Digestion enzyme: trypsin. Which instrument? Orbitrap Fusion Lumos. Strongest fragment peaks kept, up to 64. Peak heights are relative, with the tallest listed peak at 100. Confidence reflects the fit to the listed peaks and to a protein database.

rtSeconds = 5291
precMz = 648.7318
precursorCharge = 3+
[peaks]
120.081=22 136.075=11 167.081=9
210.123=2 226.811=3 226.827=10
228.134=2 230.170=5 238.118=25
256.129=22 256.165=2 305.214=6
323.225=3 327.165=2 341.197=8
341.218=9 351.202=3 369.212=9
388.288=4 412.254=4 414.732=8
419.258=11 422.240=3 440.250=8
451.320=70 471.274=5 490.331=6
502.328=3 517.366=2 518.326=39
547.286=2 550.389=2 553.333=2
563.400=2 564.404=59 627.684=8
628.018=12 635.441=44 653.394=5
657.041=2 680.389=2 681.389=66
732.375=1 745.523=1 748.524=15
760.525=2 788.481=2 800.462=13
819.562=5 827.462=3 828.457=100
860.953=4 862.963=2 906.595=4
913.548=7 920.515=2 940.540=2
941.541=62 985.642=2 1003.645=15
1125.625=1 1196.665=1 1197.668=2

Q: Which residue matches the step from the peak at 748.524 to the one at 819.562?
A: The residue matching the gap of 71.038 is alanine (A), residue mass 71.037.

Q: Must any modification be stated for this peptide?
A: Yes. Present: a TMTpro tag on the N-terminus and a TMTpro tag on K12.

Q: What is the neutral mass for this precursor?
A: In daltons, 1943.174, from (m/z − 1.00728) × 3.

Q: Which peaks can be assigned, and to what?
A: y1 451.320, y2 564.404, y3 635.441, y4 748.524, y5 819.562, y6 906.595, y7 1003.645, y7++ 502.328, b1 419.258, b2 518.326, b3 681.389, b4 828.457, b5 941.541, b7 1125.625, b8 1196.665, y7-H2O 985.642, a2 490.331, a3 653.394, a4 800.462, a5 913.548, internal PSA-H2O 238.118, internal PSA 256.129, internal ALA 256.165, internal IPSA 369.212, internal PSALA 440.250, internal PSALAL 553.333, imm. F 120.081, imm. Y 136.075, whole tag 305.214, b8 M+1 1197.668

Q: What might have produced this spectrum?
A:
  [+304.2071]-NVYFIPSALALK[+304.2071] (99%)

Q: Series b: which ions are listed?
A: b1, b2, b3, b4, b5, b7 and b8.